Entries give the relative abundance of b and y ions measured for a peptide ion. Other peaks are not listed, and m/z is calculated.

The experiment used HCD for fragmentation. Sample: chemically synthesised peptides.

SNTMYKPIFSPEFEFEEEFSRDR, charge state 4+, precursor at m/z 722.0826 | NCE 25
175.119(50) y1; 202.082(320) b2; 303.130(160) b3; 405.199(20) y6^2; 434.170(40) b4;
469.720(10) y7^2; 541.771(10) b9^2; 572.922(819) y13^3; 585.287(30) b10^2; 597.234(50) b5;
601.932(250) y14^3; 607.775(90) y9^2; 650.955(10) y15^3; 672.297(100) y10^2; 698.334(20) b12^2;
721.001(80) y17^3; 725.329(10) b6; 745.831(260) y11^2; 763.699(80) y18^3; 810.352(150) y12^2;
818.053(140) y19^3; 858.879(999) y13^2; 861.734(270) y20^3; 895.416(500) y21^3; 902.395(350) y14^2;
935.466(70) b8; 975.929(190) y15^2; 1032.471(10) y16^2; 1080.997(320) y17^2; 1145.045(20) y18^2;
1169.566(90) b10

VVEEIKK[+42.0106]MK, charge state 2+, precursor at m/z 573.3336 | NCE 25
147.113(120) y1; 199.144(509) b2; 278.153(50) y2; 328.187(80) b3; 409.744(50) y6^2;
434.761(150) b7^2; 448.259(180) y3; 457.229(170) b4; 474.265(869) y7^2; 523.799(599) y8^2;
570.313(50) b5; 576.354(230) y4; 689.438(200) y5; 818.480(260) y6; 868.514(190) b7;
947.523(999) y7; 999.554(150) b8; 1046.591(60) y8

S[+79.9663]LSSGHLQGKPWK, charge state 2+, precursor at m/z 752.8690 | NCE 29
147.113(80) y1; 281.090(50) b2; 333.192(110) y2; 368.122(30) b3; 430.245(999) y3;
497.285(140) y8^2; 525.796(80) y9^2; 558.340(50) y4; 569.312(310) y10^2; 612.828(639) y11^2;
615.361(280) y5; 649.234(80) b6; 669.370(280) y12^2; 679.816(80) b12^2; 743.420(210) y6;
762.318(100) b7; 856.504(240) y7; 890.377(90) b8; 993.563(100) y8; 1050.584(110) y9;
1075.493(180) b10; 1137.616(110) y10; 1224.648(40) y11

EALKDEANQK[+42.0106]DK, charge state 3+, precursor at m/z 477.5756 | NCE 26
147.113(180) y1; 201.087(80) b2; 262.140(519) y2; 280.656(90) y4^2; 337.677(210) y5^2;
432.245(999) y3; 436.211(20) b8^2; 495.230(10) y8^2; 557.293(70) b5; 559.278(410) y9^2;
560.304(749) y4; 615.820(450) y10^2; 651.338(190) y11^2; 674.347(799) y5; 686.336(70) b6;
745.384(100) y6; 757.373(70) b7; 871.416(30) b8; 874.427(10) y7; 989.453(90) y8

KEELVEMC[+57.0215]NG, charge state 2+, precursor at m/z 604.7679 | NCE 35
190.082(649) y2; 258.145(351) b2; 300.174(70) b5^2; 350.113(701) y3; 364.695(70) b6^2;
387.187(316) b3; 481.153(158) y4; 500.271(456) b4; 599.340(841) b5; 610.196(35) y5;
728.383(999) b6; 859.423(386) b7; 1019.454(105) b8

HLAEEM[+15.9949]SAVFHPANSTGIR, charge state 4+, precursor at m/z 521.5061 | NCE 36
175.119(150) y1; 251.150(330) b2; 322.187(100) b3; 345.224(40) y3; 408.222(140) y8^2;
446.272(70) y4; 451.230(220) b4; 476.752(130) y9^2; 533.304(60) y5; 550.286(50) y10^2;
580.273(340) b5; 599.820(50) y11^2; 635.339(60) y12^2; 647.347(180) y6; 678.855(70) y13^2;
718.384(160) y7; 727.308(30) b6; 815.437(999) y8; 952.496(100) y9; 1099.564(40) y10

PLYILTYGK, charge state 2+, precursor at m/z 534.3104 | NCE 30
147.113(40) y1; 204.134(110) y2; 211.144(529) b2; 367.198(180) y3; 374.207(200) b3;
468.245(220) y4; 487.292(60) b4; 581.329(270) y5; 600.376(20) b5; 694.413(270) y6;
701.423(20) b6; 857.477(999) y7; 970.561(330) y8

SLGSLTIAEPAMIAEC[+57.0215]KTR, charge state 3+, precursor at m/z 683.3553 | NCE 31
175.119(100) y1; 201.123(450) b2; 258.145(180) b3; 276.167(40) y2; 345.177(110) b4;
382.690(30) y6^2; 404.262(20) y3; 439.232(40) y7^2; 458.261(40) b5; 504.752(80) y8^2;
540.270(30) y9^2; 564.292(110) y4; 588.797(999) y10^2; 653.318(170) y11^2; 672.393(10) b7;
688.837(410) y12^2; 693.335(120) y5; 745.379(210) y13^2; 764.372(330) y6; 795.903(260) y14^2;
852.445(70) y15^2; 877.456(230) y7; 895.961(40) y16^2; 924.471(110) y17^2; 1008.497(150) y8;
1079.534(100) y9; 1176.586(959) y10; 1305.629(180) y11; 1376.666(260) y12; 1489.750(30) y13